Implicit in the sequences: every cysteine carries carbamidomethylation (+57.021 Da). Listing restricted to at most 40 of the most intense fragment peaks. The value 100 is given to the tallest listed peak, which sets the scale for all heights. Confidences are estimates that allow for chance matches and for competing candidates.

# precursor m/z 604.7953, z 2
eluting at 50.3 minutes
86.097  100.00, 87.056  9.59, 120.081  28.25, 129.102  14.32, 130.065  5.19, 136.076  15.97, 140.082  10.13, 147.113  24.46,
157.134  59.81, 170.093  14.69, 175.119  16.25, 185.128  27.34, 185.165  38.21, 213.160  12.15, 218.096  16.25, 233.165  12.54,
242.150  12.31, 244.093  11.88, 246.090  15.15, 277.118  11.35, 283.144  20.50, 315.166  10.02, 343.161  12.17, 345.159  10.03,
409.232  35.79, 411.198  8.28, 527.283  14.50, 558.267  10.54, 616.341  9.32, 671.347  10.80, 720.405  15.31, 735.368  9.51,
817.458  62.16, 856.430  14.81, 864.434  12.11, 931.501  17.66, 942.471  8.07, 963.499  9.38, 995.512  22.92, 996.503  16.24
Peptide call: NMVMEAIAMAK, 90%
Elemental formula: C50H89N13O15S3 | Intensity explained: 27% | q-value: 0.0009 | Protein's organism: Synechocystis sp.
Peak labels: Imm-L/I = 86.097, a1 = 87.056, y1-H2O = 129.102, y1 = 147.113, a2 = 218.096, b2 = 246.090, b3 = 345.159, y8 = 864.434, y9 = 963.499

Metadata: The specimen is from Synechocystis sp. PCC 6803 substr. GT-I. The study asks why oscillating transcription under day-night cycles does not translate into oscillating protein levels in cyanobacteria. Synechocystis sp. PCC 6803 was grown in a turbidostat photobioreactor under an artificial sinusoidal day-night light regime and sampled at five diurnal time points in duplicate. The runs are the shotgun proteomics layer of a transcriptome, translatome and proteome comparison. Sample conditions: strain: PCC 6803 substrain GT-I; material: cells; medium: BG-11; setting: turbidostat photobioreactor, artificial day-night light regime, 7% CO2. Proteins were digested with trypsin. Instrument used: Q Exactive HF. Fragmentation used: HCD.